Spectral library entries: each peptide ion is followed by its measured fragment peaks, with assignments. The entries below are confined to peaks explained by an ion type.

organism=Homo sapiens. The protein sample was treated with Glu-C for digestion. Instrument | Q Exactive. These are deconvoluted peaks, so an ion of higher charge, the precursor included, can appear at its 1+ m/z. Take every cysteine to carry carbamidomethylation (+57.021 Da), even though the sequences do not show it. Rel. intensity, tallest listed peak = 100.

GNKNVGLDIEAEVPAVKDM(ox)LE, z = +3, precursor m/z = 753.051
- {157.0972, 4} internal-VG
- {169.0971, 7} internal-PA
- {201.0871, 7} internal-EA
- {201.1232, 5} internal-LD-CO
- {229.1183, 4} internal-LD
- {268.1654, 7} internal-VPA
- {286.1393, 4} internal-GLD
- {396.2603, 5} internal-PAVK
- {511.2878, 5} internal-PAVKD
- {513.2780, 6} b(5)
- {587.3024, 5} y(5)-CH4SO
- {651.3007, 12} y(5)
- {658.3224, 6} internal-PAVKDM(ox)
- {683.3860, 4} b(7)
- {750.3707, 9} y(6)
- {798.4102, 8} b(8)
- {821.4097, 8} y(7)
- {854.4623, 25} y(8)-CH4SO
- {900.4506, 3} y(8)-H2O
- {911.4957, 3} b(9)
- {918.4595, 100} y(8)
- {1017.5259, 4} y(9)
- {1023.5072, 3} b(10)-NH3
- {1040.5363, 6} b(10)
- {1111.5714, 3} b(11)
- {1223.5938, 3} b(12)-NH3
- {1240.6156, 11} b(12)
- {1339.6846, 4} b(13)
Confidence: 99%

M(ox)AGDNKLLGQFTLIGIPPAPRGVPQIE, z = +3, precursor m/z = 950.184
- {219.0798, 1} b(2)
- {226.1189, 2} internal-PQ
- {261.1448, 1} y(2)
- {486.2565, 3} y(4)
- {746.3484, 2} b(7)
- {859.4363, 4} b(8)
- {895.5002, 3} y(8)
- {916.4595, 2} b(9)
- {966.5390, 2} y(9)
- {1044.5168, 4} b(10)
- {1063.5909, 7} y(10)
- {1143.6199, 4} y(11)-NH3
- {1160.6436, 100} y(11)
- {1191.5857, 3} b(11)
- {1264.6378, 1} a(12)
- {1273.7277, 2} y(12)
- {1274.6201, 15} b(12)-H2O
- {1292.6306, 8} b(12)
- {1330.7496, 9} y(13)
- {1377.7190, 1} a(13)
- {1387.7050, 6} b(13)-H2O
- {1405.7159, 3} b(13)
- {1443.8326, 2} y(14)
- {1557.8077, 1} b(15)-H2O
- {1575.8202, 3} b(15)
Confidence: 99%